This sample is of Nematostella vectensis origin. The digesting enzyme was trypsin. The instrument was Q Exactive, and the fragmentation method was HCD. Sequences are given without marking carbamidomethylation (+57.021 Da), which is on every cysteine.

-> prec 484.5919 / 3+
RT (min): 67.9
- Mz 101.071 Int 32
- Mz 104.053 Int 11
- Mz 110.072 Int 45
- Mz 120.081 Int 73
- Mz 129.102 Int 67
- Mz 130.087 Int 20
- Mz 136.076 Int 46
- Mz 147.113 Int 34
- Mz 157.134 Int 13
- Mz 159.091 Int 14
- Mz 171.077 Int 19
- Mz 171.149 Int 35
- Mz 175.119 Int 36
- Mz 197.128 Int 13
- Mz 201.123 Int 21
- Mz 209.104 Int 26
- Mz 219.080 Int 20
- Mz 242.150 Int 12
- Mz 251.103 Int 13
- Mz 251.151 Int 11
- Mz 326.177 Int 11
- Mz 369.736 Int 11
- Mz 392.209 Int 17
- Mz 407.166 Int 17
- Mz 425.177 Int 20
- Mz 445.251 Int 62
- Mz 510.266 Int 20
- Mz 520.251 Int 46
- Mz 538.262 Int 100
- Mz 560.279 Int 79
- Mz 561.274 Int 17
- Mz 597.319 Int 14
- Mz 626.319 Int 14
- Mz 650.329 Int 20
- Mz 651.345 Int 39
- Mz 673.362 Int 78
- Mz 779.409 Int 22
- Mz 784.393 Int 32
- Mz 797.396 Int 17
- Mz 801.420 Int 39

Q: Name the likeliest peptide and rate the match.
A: HAESLLQLDNGVR
Confidence in the match: high, 99%

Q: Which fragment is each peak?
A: 101.071 imm(Q), 110.072 imm(H), 175.119 y1, 201.123 internal SL, 209.104 b2, 242.150 internal LQ, 326.177 b6²⁺, 392.209 y7-H2O²⁺, 407.166 b4-H2O, 425.177 b4, 445.251 y4, 510.266 a5, 520.251 b5-H2O, 538.262 b5, 560.279 y5, 651.345 b6, 673.362 y6, 779.409 b7, 784.393 y7-NH3, 801.420 y7

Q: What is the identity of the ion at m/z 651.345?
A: m/z 651.345 = b6; the first 6 residues (HAESLL), charge 1+.

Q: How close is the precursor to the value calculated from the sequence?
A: The error is +0.7 ppm relative to the theoretical m/z of 484.5916.

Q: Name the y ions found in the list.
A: y1, y4, y5, y6 and y7.